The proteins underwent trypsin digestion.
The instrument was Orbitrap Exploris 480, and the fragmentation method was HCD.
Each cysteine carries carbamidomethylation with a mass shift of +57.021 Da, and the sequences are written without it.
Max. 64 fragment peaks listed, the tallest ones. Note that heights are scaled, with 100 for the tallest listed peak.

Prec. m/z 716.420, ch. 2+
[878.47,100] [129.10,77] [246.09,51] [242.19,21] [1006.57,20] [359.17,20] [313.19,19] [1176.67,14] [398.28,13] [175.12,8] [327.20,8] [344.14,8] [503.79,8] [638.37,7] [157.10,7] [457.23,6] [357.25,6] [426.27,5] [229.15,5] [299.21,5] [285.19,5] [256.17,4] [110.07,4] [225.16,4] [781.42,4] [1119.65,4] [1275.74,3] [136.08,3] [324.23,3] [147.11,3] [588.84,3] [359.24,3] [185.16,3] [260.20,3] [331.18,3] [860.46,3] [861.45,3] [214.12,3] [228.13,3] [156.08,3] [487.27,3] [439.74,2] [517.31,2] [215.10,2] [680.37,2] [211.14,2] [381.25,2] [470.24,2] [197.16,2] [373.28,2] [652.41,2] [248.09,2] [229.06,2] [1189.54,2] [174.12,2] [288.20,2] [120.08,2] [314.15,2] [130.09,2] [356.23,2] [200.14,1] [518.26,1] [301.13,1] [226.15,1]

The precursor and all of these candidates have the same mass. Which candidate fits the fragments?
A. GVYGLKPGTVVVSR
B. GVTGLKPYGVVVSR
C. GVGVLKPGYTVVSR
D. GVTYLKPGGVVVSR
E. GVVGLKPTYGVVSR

Answer: E

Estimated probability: 0.99
Fragment assignments: a2 (129.10), immonium Y (136.08), b2 (157.10), y1 (175.12), int. KP (226.15), int. LK (242.19), b3 (256.17), a4 (285.19), int. GLK (299.21), b4 (313.19), int. KPT (327.20), a5 (398.28), b5 (426.27), y8(2+) (439.74), y9(2+) (503.79), y5 (517.31), int. PTYGV (518.26), y11(2+) (588.84), y12(2+) (638.37), y6 (680.37), y7 (781.42), y8-H2O (860.46), y8-NH3 (861.45), y8 (878.47), y9 (1006.57), y10 (1119.65), y11 (1176.67), y12 (1275.74)